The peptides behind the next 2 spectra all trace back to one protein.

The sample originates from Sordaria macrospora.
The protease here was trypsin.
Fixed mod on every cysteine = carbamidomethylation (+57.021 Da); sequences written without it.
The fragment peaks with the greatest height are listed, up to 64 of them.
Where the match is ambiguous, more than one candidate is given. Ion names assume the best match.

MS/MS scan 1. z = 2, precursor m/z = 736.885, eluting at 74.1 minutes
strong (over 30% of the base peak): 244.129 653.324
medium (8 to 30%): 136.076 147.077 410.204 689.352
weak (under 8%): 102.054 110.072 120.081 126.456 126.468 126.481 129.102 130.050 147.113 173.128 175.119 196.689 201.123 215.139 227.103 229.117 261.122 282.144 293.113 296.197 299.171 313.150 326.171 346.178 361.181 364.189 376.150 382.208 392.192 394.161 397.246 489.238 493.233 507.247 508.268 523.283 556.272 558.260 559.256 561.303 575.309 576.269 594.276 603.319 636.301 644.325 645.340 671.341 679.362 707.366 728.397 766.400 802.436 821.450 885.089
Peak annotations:
147.077  y1
244.129  y2
556.272  y5
653.324  y6
766.400  y7
201.123  b2
364.189  b3
493.233  b4
594.276  b5
707.366  b6
130.050  y1-17
227.103  y2-17
636.301  y6-17
346.178  b3-18
576.269  b5-18
689.352  b6-18
802.436  b7-18
173.128  a2
679.362  a6
215.139  int. TL
282.144  int. PPS
293.113  int. YE
313.150  int. PSQ
376.150  int. YET-18
394.161  int. YET
410.204  int. PPSQ
507.247  int. LYET
102.054  E immonium
136.076  Y immonium
Interpretation: SLYETLLPPSQPQ
ID confidence: confident

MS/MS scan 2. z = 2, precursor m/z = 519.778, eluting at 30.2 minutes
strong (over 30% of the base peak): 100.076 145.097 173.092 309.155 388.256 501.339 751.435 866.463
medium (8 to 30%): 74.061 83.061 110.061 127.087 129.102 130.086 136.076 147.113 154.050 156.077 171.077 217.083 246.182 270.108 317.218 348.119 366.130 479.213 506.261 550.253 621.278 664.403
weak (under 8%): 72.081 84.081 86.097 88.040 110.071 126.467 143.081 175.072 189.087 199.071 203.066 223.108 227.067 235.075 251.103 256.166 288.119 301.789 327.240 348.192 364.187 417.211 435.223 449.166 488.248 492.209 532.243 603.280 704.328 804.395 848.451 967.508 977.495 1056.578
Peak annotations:
147.113  y1
246.182  y2
317.218  y3
388.256  y4
501.339  y5
664.403  y6
751.435  y7
866.463  y8
967.508  y9
173.092  b2
288.119  b3
129.102  y1-18
130.086  y1-17
848.451  y8-18
270.108  b3-18
704.328  b7-18
145.097  a2
143.081  int. AA
175.072  int. DS-28
189.087  int. TD-28
199.071  int. TD-18
203.066  int. DS
217.083  int. TD
223.108  int. SY-28
251.103  int. SY
256.166  int. LAA
348.119  int. DSY-18
348.192  int. YLA
364.187  int. SYL
366.130  int. DSY
435.223  int. SYLA
479.213  int. DSYL
72.081  V immonium
74.061  T immonium
84.081  K-17 immonium
86.097  L/I immonium
88.040  D immonium
136.076  Y immonium
Interpretation: ATDSYLAAVK
ID confidence: confident

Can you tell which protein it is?
Calpain catalytic domain-containing protein (SMACR_04079, A0A8S8ZMG9).

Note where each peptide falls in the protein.
SLYETLLPPSQPQ (44-56), ATDSYLAAVK (64-73).

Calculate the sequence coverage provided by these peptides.
Out of 890 residues, 23; that is 3%.